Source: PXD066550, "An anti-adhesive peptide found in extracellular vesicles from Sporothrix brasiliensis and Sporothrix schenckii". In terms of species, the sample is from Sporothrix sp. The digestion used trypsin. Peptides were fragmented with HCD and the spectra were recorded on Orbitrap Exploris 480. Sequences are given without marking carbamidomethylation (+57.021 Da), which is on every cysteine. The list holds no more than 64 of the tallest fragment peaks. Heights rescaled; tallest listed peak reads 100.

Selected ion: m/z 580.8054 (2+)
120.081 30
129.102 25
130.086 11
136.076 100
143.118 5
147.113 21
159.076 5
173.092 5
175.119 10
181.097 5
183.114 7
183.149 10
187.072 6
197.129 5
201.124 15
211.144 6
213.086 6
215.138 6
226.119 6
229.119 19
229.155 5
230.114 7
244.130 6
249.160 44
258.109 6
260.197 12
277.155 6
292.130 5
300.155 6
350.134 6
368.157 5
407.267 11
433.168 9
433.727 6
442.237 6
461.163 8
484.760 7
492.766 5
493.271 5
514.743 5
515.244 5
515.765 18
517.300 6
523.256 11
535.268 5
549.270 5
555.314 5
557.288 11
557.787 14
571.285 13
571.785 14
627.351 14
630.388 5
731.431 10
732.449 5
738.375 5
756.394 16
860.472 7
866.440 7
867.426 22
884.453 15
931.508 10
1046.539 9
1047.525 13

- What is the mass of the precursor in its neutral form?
  Computed: 1159.596 Da. Method: (m/z − 1.00728) × 2.

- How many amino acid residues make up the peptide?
  9 amino acid residues.

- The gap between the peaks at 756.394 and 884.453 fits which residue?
  The spacing of 128.059 matches glutamine (Q), whose residue mass is 128.059.

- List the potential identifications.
  LYQEGYFLK
Confidence in the match: very high, 99%

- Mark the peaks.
  136.076	imm(Y)
249.160	a2+
120.081	imm(F)
129.102	y1-H2O+
867.426	y7-NH3+
147.113	y1+
756.394	y6+
884.453	y7+
627.351	y5+
1047.525	y8+
260.197	y2+
407.267	y3+
130.086	y1-NH3+
230.114	int(QE-CO)
866.440	y7-H2O+
350.134	int(EGY)
187.072	int(EG)
258.109	int(QE)
277.155	b2+
433.727	y7-H2O++
159.076	int(EG-CO)
292.130	int(YQ)

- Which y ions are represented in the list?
  y1, y2, y3, y5, y6, y7 and y8.

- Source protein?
  PH domain-containing protein (SEUCBS140593_006613, A0ABP0C8K7, Sporothrix eucalyptigena), residues 129 to 137 (shared; other genes: 2).

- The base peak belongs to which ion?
  At m/z 136.076 the ion is imm(Y), which denotes the immonium ion of tyrosine.

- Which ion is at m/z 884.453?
  The peak at m/z 884.453 belongs to y7+, i.e. the last 7 residues (QEGYFLK), charge 1+.